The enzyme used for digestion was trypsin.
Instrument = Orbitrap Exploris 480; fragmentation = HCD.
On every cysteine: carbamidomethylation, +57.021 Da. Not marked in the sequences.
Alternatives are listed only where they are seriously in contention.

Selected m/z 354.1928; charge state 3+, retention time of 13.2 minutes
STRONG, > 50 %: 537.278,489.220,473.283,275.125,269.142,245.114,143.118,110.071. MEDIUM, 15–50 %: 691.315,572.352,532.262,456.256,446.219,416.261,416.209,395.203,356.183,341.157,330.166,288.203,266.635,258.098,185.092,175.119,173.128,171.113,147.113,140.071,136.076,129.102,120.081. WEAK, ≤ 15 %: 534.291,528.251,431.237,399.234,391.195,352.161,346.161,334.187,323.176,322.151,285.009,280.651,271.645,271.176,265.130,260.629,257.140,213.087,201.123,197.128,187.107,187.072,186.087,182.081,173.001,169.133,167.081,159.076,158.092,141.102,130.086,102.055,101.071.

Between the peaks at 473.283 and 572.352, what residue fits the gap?
The residue mass of valine (V) is 99.068, which matches the gap of 99.069.

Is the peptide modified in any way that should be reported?
The answer is no.

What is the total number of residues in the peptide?
Peptide length = 9 residues.

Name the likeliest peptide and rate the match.
1. HHVDVGQIR | very strong

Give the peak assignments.
- y1, 175.119
- y2, 288.203
- y3, 416.261
- y4, 473.283
- y5, 572.352
- b2, 275.125
- b4, 489.220
- b4^2, 245.114
- y1-NH3, 158.092
- y2-NH3, 271.176
- y3-NH3, 399.234
- y4-NH3, 456.256
- b3-H2O, 356.183
- internal HVD, 352.161
- imm. Q, 101.071
- imm. H, 110.071

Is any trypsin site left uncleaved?
None were missed.

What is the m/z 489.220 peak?
m/z 489.220 is b4: the first 4 residues (HHVD), charge 1+.

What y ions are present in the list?
y1, y2, y3, y4 and y5.

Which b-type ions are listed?
b2 and b4.